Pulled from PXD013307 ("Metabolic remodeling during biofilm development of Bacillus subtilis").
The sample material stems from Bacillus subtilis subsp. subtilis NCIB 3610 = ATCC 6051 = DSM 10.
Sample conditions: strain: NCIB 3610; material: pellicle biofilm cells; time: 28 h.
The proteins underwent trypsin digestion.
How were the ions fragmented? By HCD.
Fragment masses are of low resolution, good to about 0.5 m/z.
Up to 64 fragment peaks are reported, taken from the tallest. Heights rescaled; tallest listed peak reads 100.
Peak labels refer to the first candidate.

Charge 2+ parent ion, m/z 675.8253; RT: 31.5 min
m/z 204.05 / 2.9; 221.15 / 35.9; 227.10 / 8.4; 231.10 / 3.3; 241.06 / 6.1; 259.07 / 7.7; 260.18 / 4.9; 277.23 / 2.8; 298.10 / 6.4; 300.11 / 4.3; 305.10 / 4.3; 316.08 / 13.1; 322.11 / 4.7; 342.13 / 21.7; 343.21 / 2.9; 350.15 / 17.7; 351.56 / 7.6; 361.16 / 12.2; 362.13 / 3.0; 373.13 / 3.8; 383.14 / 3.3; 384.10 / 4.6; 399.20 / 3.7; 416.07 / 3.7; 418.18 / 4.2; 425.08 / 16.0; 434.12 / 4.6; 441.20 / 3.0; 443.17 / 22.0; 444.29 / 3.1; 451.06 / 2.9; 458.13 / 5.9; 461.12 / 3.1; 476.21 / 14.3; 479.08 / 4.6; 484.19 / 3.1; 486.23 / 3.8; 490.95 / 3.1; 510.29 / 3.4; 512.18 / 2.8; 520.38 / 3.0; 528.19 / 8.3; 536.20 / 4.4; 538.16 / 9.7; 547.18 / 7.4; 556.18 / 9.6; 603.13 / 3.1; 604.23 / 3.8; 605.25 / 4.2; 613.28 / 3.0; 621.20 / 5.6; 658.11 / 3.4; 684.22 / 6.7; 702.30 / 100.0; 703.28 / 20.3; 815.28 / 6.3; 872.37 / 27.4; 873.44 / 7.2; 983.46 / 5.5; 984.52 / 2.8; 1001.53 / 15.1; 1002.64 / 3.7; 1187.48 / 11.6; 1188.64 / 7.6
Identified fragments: 260.18 y2, 361.16 y3, 476.21 y4, 605.25 y5, 702.30 y6, 872.37 y8, 1001.53 y9, 1187.48 y11, 221.15 b2, 350.15 b3, 479.08 b4, 536.20 b5, 458.13 y4-H2O, 684.22 y6-H2O, 983.46 y9-H2O, 461.12 b4-H2O, 322.11 a3, 451.06 a4, 621.20 a6, 362.13 y3 iso1, 703.28 y6 iso1, 873.44 y8 iso1, 1002.64 y9 iso1, 1188.64 y11 iso1
Leading candidate: YGEEGLPEDTIK
Conf.: 0.99
Mods: none; Chemical formula: C59H91N13O23; Theoretical neutral mass: 1349.6351 Da; Mass error: +0.7 ppm; Intensity explained: 58%; Protein: Glutamate synthase [NADPH] large chain (gltA, P39812); Stretches of unproven order: I11-K12